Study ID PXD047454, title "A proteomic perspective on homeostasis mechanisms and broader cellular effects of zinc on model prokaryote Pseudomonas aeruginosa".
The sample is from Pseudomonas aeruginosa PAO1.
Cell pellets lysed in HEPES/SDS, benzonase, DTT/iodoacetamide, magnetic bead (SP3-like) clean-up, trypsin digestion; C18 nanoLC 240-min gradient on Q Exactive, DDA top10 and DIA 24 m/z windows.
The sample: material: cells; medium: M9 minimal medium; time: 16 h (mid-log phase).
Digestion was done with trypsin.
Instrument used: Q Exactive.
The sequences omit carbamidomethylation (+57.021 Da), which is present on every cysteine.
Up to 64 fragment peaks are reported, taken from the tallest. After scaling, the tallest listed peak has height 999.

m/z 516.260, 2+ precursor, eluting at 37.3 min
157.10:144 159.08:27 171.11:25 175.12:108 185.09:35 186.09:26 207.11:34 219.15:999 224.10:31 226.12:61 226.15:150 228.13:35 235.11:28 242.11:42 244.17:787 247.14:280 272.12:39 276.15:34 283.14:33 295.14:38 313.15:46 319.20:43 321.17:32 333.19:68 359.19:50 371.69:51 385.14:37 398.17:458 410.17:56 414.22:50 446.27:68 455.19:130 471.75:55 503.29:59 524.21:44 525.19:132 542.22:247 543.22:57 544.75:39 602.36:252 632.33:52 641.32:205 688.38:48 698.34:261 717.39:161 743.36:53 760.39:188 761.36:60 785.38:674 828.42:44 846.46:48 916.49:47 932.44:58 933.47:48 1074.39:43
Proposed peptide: VFSGPANDPK
Estimated confidence: high
Modifications: none | Formula: C46H70N12O15 | Intensity explained: 61% | Cleavages seen: 6 of 9 | Precursor neutral mass: 1030.505 Da | Residues the ladder does not order: P5-N7, P9-K10
Ions assigned: 186.09 is int. AN, 207.11 is int. FS-28, 219.15 is a_2, 224.10 is int. SGP-18, 226.12 is int. GPA, 226.15 is y_2-18, 235.11 is int. FS, 242.11 is int. SGP, 244.17 is y_2, 247.14 is b_2, 283.14 is int. PAN, 313.15 is int. SGPA, 321.17 is y_6^2, 359.19 is y_3, 398.17 is int. PAND, 641.32 is y_6, 698.34 is y_7, 785.38 is y_8, 932.44 is y_9